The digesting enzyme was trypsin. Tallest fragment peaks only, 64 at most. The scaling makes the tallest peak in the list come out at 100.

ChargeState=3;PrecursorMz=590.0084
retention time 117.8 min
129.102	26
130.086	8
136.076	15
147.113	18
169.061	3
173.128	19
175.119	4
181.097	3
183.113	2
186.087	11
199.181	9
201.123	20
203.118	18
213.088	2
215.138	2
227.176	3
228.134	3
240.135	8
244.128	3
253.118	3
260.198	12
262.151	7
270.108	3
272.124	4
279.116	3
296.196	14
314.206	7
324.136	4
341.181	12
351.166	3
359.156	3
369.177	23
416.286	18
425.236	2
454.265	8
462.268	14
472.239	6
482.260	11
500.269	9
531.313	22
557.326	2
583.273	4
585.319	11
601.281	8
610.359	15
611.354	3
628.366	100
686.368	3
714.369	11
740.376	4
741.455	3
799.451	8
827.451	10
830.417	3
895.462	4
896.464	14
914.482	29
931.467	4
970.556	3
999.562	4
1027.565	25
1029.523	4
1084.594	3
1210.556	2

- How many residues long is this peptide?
  The peptide has 16 residues.

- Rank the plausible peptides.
    LSILEKDDILPN[+0.9840]GVIK (0.99)

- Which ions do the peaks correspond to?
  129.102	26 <y1-H2O>
130.086	8 <y1-NH3>
136.076	15 <?>
147.113	18 <y1>
169.061	3 <?>
173.128	19 <a2>
175.119	4 <?>
181.097	3 <?>
183.113	2 <b2-H2O>
186.087	11 <?>
199.181	9 <IL-CO internal>
201.123	20 <b2>
203.118	18 <?>
213.088	2 <PN[+0.9840] internal>
215.138	2 <?>
227.176	3 <IL internal>
228.134	3 <?>
240.135	8 <?>
244.128	3 <KD internal>
253.118	3 <?>
260.198	12 <y2>
262.151	7 <?>
270.108	3 <PN[+0.9840]G internal>
272.124	4 <N[+0.9840]GV internal>
279.116	3 <?>
296.196	14 <b3-H2O>
314.206	7 <b3>
324.136	4 <?>
341.181	12 <?>
351.166	3 <?>
359.156	3 <KDD internal>
369.177	23 <PN[+0.9840]GV internal>
416.286	18 <y4>
425.236	2 <?>
454.265	8 <?>
462.268	14 <?>
472.239	6 <KDDI internal>
482.260	11 <PN[+0.9840]GVI internal>
500.269	9 <?>
531.313	22 <y5>
557.326	2 <?>
583.273	4 <?>
585.319	11 <?>
601.281	8 <?>
610.359	15 <?>
611.354	3 <?>
628.366	100 <y6>
686.368	3 <?>
714.369	11 <?>
740.376	4 <?>
741.455	3 <y7>
799.451	8 <b7>
827.451	10 <?>
830.417	3 <?>
895.462	4 <?>
896.464	14 <b8-H2O>
914.482	29 <b8>
931.467	4 <?>
970.556	3 <?>
999.562	4 <?>
1027.565	25 <b9>
1029.523	4 <?>
1084.594	3 <y10>
1210.556	2 <?>

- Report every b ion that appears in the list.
  b2, b3, b7, b8 and b9.

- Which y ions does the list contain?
  y1, y2, y4, y5, y6, y7 and y10.